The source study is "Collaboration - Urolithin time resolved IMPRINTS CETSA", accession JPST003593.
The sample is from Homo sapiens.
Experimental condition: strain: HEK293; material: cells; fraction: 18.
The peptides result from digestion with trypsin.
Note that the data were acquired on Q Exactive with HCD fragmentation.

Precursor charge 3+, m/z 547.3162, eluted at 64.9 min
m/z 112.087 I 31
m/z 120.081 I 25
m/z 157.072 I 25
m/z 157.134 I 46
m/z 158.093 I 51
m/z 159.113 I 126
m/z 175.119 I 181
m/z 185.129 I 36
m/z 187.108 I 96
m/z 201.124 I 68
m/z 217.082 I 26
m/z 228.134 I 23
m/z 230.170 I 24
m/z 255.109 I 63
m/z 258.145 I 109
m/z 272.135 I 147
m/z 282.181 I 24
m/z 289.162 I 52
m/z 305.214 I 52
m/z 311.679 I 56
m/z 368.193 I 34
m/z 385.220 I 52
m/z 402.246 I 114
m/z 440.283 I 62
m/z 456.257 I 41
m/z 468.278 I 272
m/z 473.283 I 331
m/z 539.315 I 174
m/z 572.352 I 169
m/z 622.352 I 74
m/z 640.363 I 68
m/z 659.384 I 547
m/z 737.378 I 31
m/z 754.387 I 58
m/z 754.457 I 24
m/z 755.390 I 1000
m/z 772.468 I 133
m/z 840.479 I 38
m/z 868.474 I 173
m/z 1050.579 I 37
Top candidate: [TMTpro]-YATDLLSVALNR (0.99)
Intensity explained: 93% | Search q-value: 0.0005 | Measured neutral mass: 1638.927 Da
Interpreted peaks:
* 112.087 = imm. R-NH3
* 157.134 = int. AL-CO
* 158.093 = y(1)-NH3
* 159.113 = int. SV-CO
* 175.119 = y(1)
* 185.129 = int. AL
* 187.108 = int. SV
* 201.124 = int. LS
* 217.082 = int. TD
* 228.134 = int. LN
* 258.145 = int. SVA
* 272.135 = y(2)-NH3
* 289.162 = y(2)
* 305.214 = whole tag
* 385.220 = y(3)-NH3
* 402.246 = y(3)
* 440.283 = a(1)
* 456.257 = y(4)-NH3
* 468.278 = b(1)
* 473.283 = y(4)
* 539.315 = b(2)
* 572.352 = y(5)
* 622.352 = b(3)-H2O
* 640.363 = b(3)
* 659.384 = y(6)
* 737.378 = b(4)-H2O
* 754.457 = y(7)-H2O
* 755.390 = b(4)
* 772.468 = y(7)
* 840.479 = a(5)
* 868.474 = b(5)
* 1050.579 = b(7)-H2O